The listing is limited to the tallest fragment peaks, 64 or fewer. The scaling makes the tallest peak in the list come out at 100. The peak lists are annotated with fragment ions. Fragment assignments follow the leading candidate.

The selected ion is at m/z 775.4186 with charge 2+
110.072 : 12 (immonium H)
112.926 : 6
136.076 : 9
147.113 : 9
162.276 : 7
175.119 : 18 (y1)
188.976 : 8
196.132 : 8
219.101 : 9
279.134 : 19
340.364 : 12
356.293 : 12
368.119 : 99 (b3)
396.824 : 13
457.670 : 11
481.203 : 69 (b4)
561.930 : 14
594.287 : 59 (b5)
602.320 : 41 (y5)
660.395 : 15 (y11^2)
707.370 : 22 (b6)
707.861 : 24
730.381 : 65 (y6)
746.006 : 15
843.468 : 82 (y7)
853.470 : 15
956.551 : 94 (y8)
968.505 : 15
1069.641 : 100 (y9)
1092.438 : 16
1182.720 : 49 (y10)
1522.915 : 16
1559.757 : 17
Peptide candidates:
* DDHLLLLQGEQLR (very high, 99%)
Modified residues: none | Elemental formula: C67H112N20O22 | Theoretical neutral mass: 1548.8260 Da | Mass error: -2.2 ppm | Explained intensity: 74% | Bonds covered: 8 of 12

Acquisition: The sample originates from Homo sapiens. Tandem mass spectra were obtained by HCD.